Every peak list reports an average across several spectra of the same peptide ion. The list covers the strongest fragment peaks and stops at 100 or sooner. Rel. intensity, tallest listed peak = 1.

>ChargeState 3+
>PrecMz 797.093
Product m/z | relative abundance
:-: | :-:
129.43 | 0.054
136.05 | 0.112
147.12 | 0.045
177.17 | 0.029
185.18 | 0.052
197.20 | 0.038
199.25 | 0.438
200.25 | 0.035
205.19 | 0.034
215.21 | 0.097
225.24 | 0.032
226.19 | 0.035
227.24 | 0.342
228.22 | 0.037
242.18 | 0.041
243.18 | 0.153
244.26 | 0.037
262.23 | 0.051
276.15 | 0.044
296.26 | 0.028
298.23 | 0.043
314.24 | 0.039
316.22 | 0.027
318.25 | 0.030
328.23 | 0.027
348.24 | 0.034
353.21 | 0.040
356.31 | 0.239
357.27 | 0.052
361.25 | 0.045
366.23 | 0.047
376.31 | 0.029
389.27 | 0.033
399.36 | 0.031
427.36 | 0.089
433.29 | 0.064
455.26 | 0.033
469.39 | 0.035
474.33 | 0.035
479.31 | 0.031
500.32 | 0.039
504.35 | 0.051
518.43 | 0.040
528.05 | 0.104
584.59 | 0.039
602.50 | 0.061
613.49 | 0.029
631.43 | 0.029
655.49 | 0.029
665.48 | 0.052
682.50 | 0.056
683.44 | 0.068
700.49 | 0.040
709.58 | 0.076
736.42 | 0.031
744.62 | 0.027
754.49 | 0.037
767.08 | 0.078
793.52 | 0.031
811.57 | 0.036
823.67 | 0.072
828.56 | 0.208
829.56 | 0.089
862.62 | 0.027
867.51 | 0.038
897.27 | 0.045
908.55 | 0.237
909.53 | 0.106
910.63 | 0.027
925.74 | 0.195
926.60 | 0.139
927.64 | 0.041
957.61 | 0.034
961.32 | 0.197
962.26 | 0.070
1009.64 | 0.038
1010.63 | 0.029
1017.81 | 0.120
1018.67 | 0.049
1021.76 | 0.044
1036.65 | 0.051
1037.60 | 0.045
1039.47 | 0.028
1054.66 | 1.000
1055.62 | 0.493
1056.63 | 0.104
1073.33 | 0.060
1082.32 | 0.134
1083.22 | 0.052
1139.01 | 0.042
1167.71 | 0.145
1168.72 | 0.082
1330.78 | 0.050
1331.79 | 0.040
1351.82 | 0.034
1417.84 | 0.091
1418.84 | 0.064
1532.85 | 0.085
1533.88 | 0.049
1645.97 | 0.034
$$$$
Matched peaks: 147.12 y1; 262.23 y2; 602.50 y5; 828.56 y7; 957.61 y8; 479.31 y8^2+; 1054.66 y9; 528.05 y9^2+; 1167.71 y10; 1330.78 y11; 1417.84 y12; 709.58 y12^2+; 1532.85 y13; 767.08 y13^2+; 1645.97 y14; 823.67 y14^2+; 897.27 y15^2+; 925.74 y16^2+; 961.32 y17^2+; 1017.81 y18^2+; 1082.32 y19^2+; 227.24 b2; 356.31 b3; 469.39 b4; 744.62 b7; 1036.65 y9-H2O; 199.25 a2; 328.23 a3; 136.05 imm Y; 829.56 y7 M+1; 1055.62 y9 M+1; 1168.72 y10 M+1; 1331.79 y11 M+1; 1418.84 y12 M+1; 1533.88 y13 M+1
Peptide matches:
1) ILELAGFLDSYIPEPERAIDK (prob. 99%)
Formula: C110H173N25O34
Bonds covered: 16 of 20
Residues whose order the peaks leave open: P15-E16, R17-I19

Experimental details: The sample was prepared from Zea mays. Fragmentation: HCD. Expect fragment mass errors of up to 0.5 m/z.